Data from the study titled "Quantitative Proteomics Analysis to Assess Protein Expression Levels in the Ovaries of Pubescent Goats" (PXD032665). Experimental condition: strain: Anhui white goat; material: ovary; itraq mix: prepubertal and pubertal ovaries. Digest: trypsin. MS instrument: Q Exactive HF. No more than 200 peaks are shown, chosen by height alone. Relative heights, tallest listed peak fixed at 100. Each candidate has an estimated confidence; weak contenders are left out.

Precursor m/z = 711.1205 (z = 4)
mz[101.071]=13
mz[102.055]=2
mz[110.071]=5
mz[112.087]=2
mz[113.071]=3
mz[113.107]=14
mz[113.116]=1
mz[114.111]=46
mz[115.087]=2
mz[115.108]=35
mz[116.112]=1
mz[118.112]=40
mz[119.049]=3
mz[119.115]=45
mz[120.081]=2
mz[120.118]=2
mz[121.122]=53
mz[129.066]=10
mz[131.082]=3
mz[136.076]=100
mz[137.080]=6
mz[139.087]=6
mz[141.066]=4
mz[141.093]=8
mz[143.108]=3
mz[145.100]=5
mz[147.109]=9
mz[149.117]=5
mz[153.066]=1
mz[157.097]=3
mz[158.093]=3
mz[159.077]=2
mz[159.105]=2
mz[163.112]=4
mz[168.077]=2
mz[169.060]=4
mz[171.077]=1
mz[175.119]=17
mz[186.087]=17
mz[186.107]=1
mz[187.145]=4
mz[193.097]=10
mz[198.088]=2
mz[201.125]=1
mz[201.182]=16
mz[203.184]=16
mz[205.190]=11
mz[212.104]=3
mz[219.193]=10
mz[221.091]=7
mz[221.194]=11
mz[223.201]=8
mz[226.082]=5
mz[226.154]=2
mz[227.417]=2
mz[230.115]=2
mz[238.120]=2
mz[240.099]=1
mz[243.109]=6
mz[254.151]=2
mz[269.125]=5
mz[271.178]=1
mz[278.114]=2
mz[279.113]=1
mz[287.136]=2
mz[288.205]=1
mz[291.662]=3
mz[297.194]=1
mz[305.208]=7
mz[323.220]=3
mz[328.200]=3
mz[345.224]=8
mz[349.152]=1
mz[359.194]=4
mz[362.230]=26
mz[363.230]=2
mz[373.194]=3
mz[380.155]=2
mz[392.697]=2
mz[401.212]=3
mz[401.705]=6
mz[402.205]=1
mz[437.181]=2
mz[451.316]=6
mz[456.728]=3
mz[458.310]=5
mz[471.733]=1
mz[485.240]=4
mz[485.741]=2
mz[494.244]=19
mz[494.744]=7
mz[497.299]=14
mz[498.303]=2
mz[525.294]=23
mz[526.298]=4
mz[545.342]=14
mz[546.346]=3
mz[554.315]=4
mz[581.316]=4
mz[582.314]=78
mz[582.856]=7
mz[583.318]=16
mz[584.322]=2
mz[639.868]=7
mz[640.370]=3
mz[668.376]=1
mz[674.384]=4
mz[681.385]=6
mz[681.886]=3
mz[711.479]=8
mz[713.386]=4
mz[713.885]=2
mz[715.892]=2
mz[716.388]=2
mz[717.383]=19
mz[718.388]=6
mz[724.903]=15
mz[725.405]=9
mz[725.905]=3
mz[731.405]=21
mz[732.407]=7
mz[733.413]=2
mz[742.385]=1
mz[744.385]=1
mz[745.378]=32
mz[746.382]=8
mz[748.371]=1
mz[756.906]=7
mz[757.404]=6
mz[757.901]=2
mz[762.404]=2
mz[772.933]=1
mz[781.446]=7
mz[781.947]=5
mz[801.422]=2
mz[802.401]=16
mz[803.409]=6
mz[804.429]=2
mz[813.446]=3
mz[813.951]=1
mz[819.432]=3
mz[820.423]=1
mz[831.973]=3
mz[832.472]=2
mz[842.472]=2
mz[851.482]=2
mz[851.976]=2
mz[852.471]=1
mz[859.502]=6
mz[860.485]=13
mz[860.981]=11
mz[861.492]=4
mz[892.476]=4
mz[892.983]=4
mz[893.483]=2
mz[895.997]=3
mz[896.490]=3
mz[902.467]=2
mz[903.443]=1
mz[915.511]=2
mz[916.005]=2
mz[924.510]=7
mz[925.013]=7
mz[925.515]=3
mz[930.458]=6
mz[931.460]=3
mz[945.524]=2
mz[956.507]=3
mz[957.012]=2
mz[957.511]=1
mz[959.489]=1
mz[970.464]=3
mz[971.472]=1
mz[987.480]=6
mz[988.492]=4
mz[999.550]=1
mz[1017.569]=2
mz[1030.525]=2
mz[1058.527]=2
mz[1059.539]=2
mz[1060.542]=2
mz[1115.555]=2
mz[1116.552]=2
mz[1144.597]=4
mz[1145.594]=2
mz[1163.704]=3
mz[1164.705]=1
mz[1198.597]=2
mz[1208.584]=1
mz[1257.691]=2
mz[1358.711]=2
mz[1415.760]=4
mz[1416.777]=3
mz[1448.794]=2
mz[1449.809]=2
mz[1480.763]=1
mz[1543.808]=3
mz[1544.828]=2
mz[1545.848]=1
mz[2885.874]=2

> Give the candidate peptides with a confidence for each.
(itraq8)-GYGYGQGAGTLSM(ox)DK(itraq8)GESLGIR
Estimated confidence: 0.99
Next best: -

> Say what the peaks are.
175.119 is y1, 288.205 is y2, 345.224 is y3, 458.310 is y4, 545.342 is y5, 674.384 is y6, 731.405 is y7, 1163.704 is y8, 639.868 is y9++, 713.386 is y10++, 756.906 is y11++, 813.446 is y12++, 892.476 is y14++, 956.507 is y16++, 362.230 is b1, 525.294 is b2, 582.314 is b3, 745.378 is b4, 802.401 is b5, 930.458 is b6, 987.480 is b7, 1058.527 is b8, 1115.555 is b9, 158.093 is y1-NH3, 271.178 is y2-NH3, 328.200 is y3-NH3, 681.385 is y10-CH4SO++, 1448.794 is y11-CH4SO, 724.903 is y11-CH4SO++, 781.446 is y12-CH4SO++, 804.429 is y12-H2O++, 860.485 is y14-CH4SO++, 924.510 is y16-CH4SO++, 970.464 is b7-NH3, 1198.597 is b10-H2O, 497.299 is a2, 554.315 is a3, 717.383 is a4, 902.467 is a6, 959.489 is a7, 1030.525 is a8, 129.066 is int(GA), 131.082 is int(GT-CO), 141.066 is int(GT-H2O), 159.077 is int(GT), 186.087 is int(GQ), 193.097 is int(YG-CO), 201.125 is int(LS), 212.104 is int(AGT-H2O), 221.091 is int(YG), 230.115 is int(AGT), 243.109 is int(GQG), 278.114 is int(GYG), 287.136 is int(GAGT), 349.152 is int(YGQ), 359.194 is int(GTLS), 101.071 is imm(Q), 102.055 is imm(E), 112.087 is imm(R-NH3), 136.076 is imm(Y), 113.107 is tag reporter, 113.116 is tag reporter, 114.111 is tag reporter, 115.108 is tag reporter, 116.112 is tag reporter, 118.112 is tag reporter, 119.115 is tag reporter, 120.118 is tag reporter, 121.122 is tag reporter, 137.080 is imm(Y) iso1, 363.230 is b1 iso1, 498.303 is a2 iso1, 526.298 is b2 iso1, 546.346 is y5 iso1, 583.318 is b3 iso1, 584.322 is b3 iso2, 640.370 is y9++ iso1, 681.886 is y10-CH4SO++ iso1, 713.885 is y10++ iso1, 718.388 is a4 iso1, 725.405 is y11-CH4SO++ iso1, 725.905 is y11-CH4SO++ iso2, 732.407 is y7 iso1, 733.413 is y7 iso2, 746.382 is b4 iso1, 757.404 is y11++ iso1, 757.901 is y11++ iso2, 781.947 is y12-CH4SO++ iso1, 803.409 is b5 iso1, 813.951 is y12++ iso1, 860.981 is y14-CH4SO++ iso1, 892.983 is y14++ iso1, 893.483 is y14++ iso2, 925.013 is y16-CH4SO++ iso1, 925.515 is y16-CH4SO++ iso2, 931.460 is b6 iso1, 957.012 is y16++ iso1, 957.511 is y16++ iso2, 971.472 is b7-NH3 iso1, 988.492 is b7 iso1, 1059.539 is b8 iso1, 1060.542 is b8 iso2, 1116.552 is b9 iso1, 1164.705 is y8 iso1, 1449.809 is y11-CH4SO iso1